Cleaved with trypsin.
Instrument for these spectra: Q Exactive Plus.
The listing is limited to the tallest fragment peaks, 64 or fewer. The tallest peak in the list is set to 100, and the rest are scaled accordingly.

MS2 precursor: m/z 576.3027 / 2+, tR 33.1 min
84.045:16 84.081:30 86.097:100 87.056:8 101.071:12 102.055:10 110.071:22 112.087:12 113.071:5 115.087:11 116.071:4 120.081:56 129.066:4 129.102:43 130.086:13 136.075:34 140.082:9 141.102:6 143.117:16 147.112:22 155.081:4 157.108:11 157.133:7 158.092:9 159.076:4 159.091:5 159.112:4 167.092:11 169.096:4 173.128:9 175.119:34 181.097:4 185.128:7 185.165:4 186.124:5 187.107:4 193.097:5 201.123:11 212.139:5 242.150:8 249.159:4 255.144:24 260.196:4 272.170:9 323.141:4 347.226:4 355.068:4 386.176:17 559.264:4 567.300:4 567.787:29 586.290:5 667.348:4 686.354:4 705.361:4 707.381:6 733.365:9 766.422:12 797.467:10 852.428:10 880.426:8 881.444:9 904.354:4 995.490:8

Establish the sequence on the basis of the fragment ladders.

The precursor at m/z 576.3027 with charge 2+ has a neutral mass of 1150.591 Da.

y series read C-terminus first; origin at water plus a proton (19.018):
y1 175.119: +156.101 = R
y2 272.170: +97.051 = P
y? 667.348: +395.178 = a stretch of undetermined residues
y? 766.422: +99.074 = V
y? 881.444: +115.022 = D
y? 995.490: +114.046 = N
Subtract the last y ion from the whole peptide (MH+): 156.11 = R

The b series is read from the N-terminus and starts from a proton (1.007):
b? 386.176: +385.169 = a stretch of undetermined residues
b? 586.290: +200.114 = a gap consistent with L/I + S, or T + V
b? 733.365: +147.075 = F
b? 880.426: +147.061 = F
Subtract the last b ion from the whole peptide (MH+, less water): 253.16 = a gap consistent with P + R

Across the two ladders, b 586.290 to the complement of y 667.348: 101.03 = T

The peptide assignment is RNDVTFFPR, for which the calculated mass is 1150.588 Da.

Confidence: firm, 99%
Fragment annotation: 87.06: N immonium | 112.09: R-NH3 immonium | 120.08: F immonium | 157.11: y1-H2O | 158.09: y1-NH3 | 175.12: y1 | 255.14: y2-NH3 | 272.17: y2 | 386.18: b3 | 567.30: p-H2O++ | 567.79: p-NH3++ | 586.29: b5 | 667.35: y5 | 705.36: a6 | 733.37: b6 | 766.42: y6 | 852.43: a7 | 880.43: b7 | 881.44: y7 | 995.49: y8